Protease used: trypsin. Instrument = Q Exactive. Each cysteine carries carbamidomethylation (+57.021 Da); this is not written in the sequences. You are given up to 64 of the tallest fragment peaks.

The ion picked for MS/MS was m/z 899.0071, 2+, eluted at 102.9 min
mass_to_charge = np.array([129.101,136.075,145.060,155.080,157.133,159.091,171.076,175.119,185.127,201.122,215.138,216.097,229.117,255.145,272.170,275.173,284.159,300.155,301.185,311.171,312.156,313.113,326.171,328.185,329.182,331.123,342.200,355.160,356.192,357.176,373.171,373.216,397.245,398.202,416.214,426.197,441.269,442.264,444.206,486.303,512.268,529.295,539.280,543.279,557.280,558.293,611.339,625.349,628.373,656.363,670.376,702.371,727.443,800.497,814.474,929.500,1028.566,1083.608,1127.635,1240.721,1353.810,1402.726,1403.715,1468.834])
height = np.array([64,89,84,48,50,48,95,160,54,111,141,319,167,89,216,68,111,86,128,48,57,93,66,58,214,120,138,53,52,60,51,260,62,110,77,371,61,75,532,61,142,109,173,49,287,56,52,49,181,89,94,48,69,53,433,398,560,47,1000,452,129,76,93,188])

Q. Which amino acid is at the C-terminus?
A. R (arginine).

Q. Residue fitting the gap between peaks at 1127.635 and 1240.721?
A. A residue mass of 113.084, that of leucine or isoleucine (L/I), matches the observed gap of 113.086.

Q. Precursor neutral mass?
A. The m/z less the proton mass (1.00728), all multiplied by 2, is 1796.000 Da.

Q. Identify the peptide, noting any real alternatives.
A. SGAIDLIVVDSVAALTPR - near certain, 99%

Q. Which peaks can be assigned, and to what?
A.
mz,ion
145.060,b2
157.133,int. AI-CO
175.119,y1
185.127,int. AI
201.122,int. ID-CO
215.138,int. LT
216.097,b3
229.117,int. ID
255.145,y2-NH3
272.170,y2
300.155,int. AID
301.185,a4
311.171,b4-H2O
329.182,b4
342.200,int. IDL
356.192,y3-NH3
357.176,int. GAID
373.171,int. DSVA
373.216,y3
416.214,a5
426.197,b5-H2O
441.269,int. DLIV
444.206,b5
486.303,y4
539.280,b6-H2O
611.339,y6-NH3
628.373,y6
670.376,b7
727.443,y7
814.474,y8
929.500,y9
1028.566,y10
1127.635,y11
1240.721,y12
1353.810,y13
1468.834,y14

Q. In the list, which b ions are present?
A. b2, b3, b4, b5 and b7.

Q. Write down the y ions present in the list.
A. y1, y2, y3, y4, y6, y7, y8, y9, y10, y11, y12, y13 and y14.

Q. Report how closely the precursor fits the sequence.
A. A theoretical m/z of 899.0095 puts the error at -2.6 ppm.

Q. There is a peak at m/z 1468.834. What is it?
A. The ion at m/z 1468.834 is y14, corresponding to the last 14 residues (DLIVVDSVAALTPR), charge 1+.